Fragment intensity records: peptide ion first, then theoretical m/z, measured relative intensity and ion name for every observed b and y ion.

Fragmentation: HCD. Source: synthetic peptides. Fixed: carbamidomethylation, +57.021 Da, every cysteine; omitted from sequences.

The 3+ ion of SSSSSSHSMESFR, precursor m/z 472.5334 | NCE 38
175.071;3230 [b2]
175.119;3606 [y1]
322.187;469 [y2]
409.219;2299 [y3]
447.200;3115 [y7^2+]
490.716;900 [y8^2+]
534.232;1056 [y9^2+]
538.262;2202 [y4]
577.748;1214 [y10^2+]
621.264;763 [y11^2+]
669.302;3069 [y5]
756.334;10000 [y6]
893.393;2332 [y7]
980.425;1318 [y8]
1067.458;699 [y9]

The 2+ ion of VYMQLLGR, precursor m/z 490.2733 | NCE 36
175.119;1055 [y1]
232.140;1165 [y2]
263.139;2146 [b2]
345.224;1521 [y3]
394.180;102 [b3]
458.309;3528 [y4]
586.367;4167 [y5]
717.408;10000 [y6]
880.471;3528 [y7]

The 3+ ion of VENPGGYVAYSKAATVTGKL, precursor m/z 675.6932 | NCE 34
132.102;666 [y1]
229.118;10000 [b2]
260.197;1993 [y2]
317.218;2111 [y3]
343.161;1863 [b3]
418.266;2710 [y4]
440.214;156 [b4]
444.779;213 [y9^2+]
488.295;192 [y10^2+]
517.334;677 [y5]
569.827;551 [y11^2+]
605.346;1093 [y12^2+]
618.382;1133 [y6]
654.880;771 [y13^2+]
689.419;1187 [y7]
736.411;289 [y14^2+]
760.456;1674 [y8]
764.922;507 [y15^2+]
793.433;1361 [y16^2+]
841.959;3105 [y17^2+]
888.551;643 [y9]
898.981;594 [y18^2+]
975.583;1414 [y10]
1138.647;1576 [y11]
1209.684;2308 [y12]
1308.752;756 [y13]
1471.816;203 [y14]
1528.837;224 [y15]
1585.858;175 [y16]

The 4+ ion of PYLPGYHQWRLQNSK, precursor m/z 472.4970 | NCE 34
147.113;1667 [y1]
234.145;659 [y2]
261.123;4734 [b2]
348.188;912 [y3]
373.219;167 [y6^2+]
374.207;1299 [b3]
399.548;786 [y9^3+]
414.706;182 [b7^2+]
453.902;218 [y10^3+]
466.259;887 [y7^2+]
471.247;270 [b11^3+]
471.260;270 [b4]
472.909;493 [y11^3+]
476.246;353 [y4]
505.260;10000 [y12^3+]
528.282;619 [b5]
530.288;1431 [y8^2+]
542.955;390 [y13^3+]
589.330;600 [y5]
598.818;4221 [y9^2+]
649.825;181 [b10^2+]
680.349;1447 [y10^2+]
691.345;839 [b6]
708.860;4668 [y11^2+]
745.432;508 [y6]
757.387;8096 [y12^2+]
813.929;197 [y13^2+]
827.418;170 [b13^2+]
828.404;167 [b7]
931.511;1643 [y7]
1059.569;1428 [y8]
1196.628;323 [y9]

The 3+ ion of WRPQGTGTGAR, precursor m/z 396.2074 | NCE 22
175.119;839 [y1]
202.616;1078 [y4^2+]
231.127;441 [y5^2+]
246.156;330 [y2]
281.651;461 [y6^2+]
284.653;439 [b4^2+]
303.178;5117 [y3]
313.164;1119 [b5^2+]
343.188;2673 [b2]
363.688;2493 [b6^2+]
374.191;291 [y8^2+]
392.198;581 [b7^2+]
404.225;3027 [y4]
422.717;3164 [y9^2+]
442.722;489 [b8^2+]
461.247;10000 [y5]
500.768;5620 [y10^2+]
562.294;1135 [y6]
568.299;1401 [b4]
619.316;2339 [y7]
625.320;2654 [b5]
726.368;864 [b6]
747.374;703 [y8]
783.390;669 [b7]

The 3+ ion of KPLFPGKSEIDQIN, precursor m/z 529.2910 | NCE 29
133.061;10000 [y1]
226.155;586 [b2]
246.145;844 [y2]
339.239;844 [b3]
486.307;4006 [b4]
492.779;386 [b9^2+]
549.321;925 [b10^2+]
583.360;172 [b5]
606.835;2734 [b11^2+]
640.382;252 [b6]
670.864;5088 [b12^2+]
727.406;2109 [b13^2+]
768.477;263 [b7]
984.551;287 [b9]
1097.635;349 [b10]
1212.662;161 [b11]
1340.721;74 [b12]

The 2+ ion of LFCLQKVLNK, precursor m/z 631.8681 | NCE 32
147.113;5337 [y1]
261.156;9321 [y2]
261.160;9321 [b2]
374.240;3145 [y3]
421.190;5869 [b3]
473.308;2686 [y4]
501.792;8447 [y8^2+]
501.794;8447 [b8^2+]
534.274;509 [b4]
575.326;8667 [y9^2+]
601.403;2788 [y5]
662.333;706 [b5]
729.462;3340 [y6]
790.428;488 [b6]
842.546;4646 [y7]
889.496;2593 [b7]
1002.576;10000 [y8]
1002.581;10000 [b8]
1116.623;908 [b9]
1149.645;903 [y9]

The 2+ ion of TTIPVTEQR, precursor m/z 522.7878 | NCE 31
175.119;153 [y1]
203.103;1644 [b2]
303.178;332 [y2]
316.187;107 [b3]
365.198;3865 [y6^2+]
421.740;791 [y7^2+]
432.220;146 [y3]
533.268;1065 [y4]
632.336;605 [y5]
729.389;10000 [y6]
842.473;750 [y7]

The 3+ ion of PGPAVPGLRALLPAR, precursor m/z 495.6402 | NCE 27
155.081;1041 [b2]
172.108;16 [y3^2+]
175.119;218 [y1]
252.134;119 [b3]
323.171;536 [b4]
343.209;65 [y3]
422.240;629 [b5]
455.303;13 [y8^2+]
456.293;41 [y4]
483.814;95 [y9^2+]
515.314;14 [b11^2+]
519.293;16 [b6]
532.340;5884 [y10^2+]
569.377;30 [y5]
571.856;66 [b12^2+]
581.875;1848 [y11^2+]
617.393;1903 [y12^2+]
640.414;75 [y6]
655.901;28 [b14^2+]
665.919;5430 [y13^2+]
694.430;10000 [y14^2+]

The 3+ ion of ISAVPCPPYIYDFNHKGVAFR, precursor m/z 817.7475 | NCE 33
175.119;873 [y1]
201.123;807 [b2]
272.160;2222 [b3]
322.187;226 [y2]
371.229;383 [b4]
393.224;510 [y3]
407.738;130 [y7^2+]
492.293;190 [y4]
538.293;297 [y9^2+]
549.314;1675 [y5]
595.807;75 [y10^2+]
677.409;704 [y6]
725.365;188 [b7]
733.881;542 [y12^2+]
814.468;575 [y7]
815.412;784 [y13^2+]
863.939;2673 [y14^2+]
912.465;10000 [y15^2+]
928.511;535 [y8]
992.480;378 [y16^2+]
1041.007;295 [y17^2+]
1075.580;1398 [y9]
1190.607;993 [y10]
1353.670;1899 [y11]
1466.754;697 [y12]
1629.817;400 [y13]
1726.870;661 [y14]
1823.923;558 [y15]

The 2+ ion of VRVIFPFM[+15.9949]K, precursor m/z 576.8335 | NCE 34
147.113;2368 [y1]
256.177;529 [b2]
294.148;2681 [y2]
308.202;511 [b5^2+]
355.245;296 [b3]
356.729;1740 [b6^2+]
430.263;221 [b7^2+]
441.217;268 [y3]
468.329;1722 [b4]
538.269;1737 [y4]
615.398;10000 [b5]
685.338;559 [y5]
712.450;485 [b6]
859.519;6807 [b7]
897.490;202 [y7]
1006.554;909 [b8]

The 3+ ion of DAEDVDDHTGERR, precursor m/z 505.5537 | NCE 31
175.119;959 [y1]
187.071;3801 [b2]
316.114;778 [b3]
331.220;887 [y2]
378.199;3342 [y6^2+]
435.712;2371 [y7^2+]
493.226;4150 [y8^2+]
542.760;4553 [y9^2+]
600.274;9917 [y10^2+]
664.795;10000 [y11^2+]
700.313;1290 [y12^2+]